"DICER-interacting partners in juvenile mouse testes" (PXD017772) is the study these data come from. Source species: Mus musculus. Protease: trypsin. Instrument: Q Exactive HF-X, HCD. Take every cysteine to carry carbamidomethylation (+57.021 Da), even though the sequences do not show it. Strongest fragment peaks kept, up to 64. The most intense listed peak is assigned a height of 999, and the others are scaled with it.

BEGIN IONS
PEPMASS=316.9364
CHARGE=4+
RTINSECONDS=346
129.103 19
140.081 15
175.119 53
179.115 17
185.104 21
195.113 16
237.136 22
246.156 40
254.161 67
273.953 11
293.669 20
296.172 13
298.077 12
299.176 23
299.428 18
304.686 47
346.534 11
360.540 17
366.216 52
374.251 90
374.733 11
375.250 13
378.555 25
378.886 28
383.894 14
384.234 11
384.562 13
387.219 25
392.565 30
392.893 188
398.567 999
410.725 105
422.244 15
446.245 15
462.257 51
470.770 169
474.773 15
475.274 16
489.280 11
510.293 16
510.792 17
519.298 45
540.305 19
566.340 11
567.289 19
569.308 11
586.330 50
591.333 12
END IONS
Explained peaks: {"175.119": "y1", "179.115": "y3-NH3 2+", "246.156": "y2", "254.161": "PR internal", "293.669": "y5 2+", "299.176": "y10 4+", "299.428": "y10 4+ M+1", "366.216": "y9 3+", "374.251": "y3", "398.567": "y10 3+", "422.244": "parent 3+", "446.245": "b8 2+", "462.257": "y8-NH3 2+", "470.770": "y8 2+", "489.280": "y4", "510.293": "b9 2+", "510.792": "b9 2+ M+1", "540.305": "y9-NH3 2+", "567.289": "PTRPD internal", "569.308": "y5-NH3", "586.330": "y5"}
Candidate: APRPTRPDKAR, firm, 99%
Modifications: none | Chemical formula: C53H93N21O15 | Protein: Large ribosomal subunit protein eL15 (Rpl15, Q9CZM2) | Position in protein: 39-49 | Order not shown by the fragments: P4-R6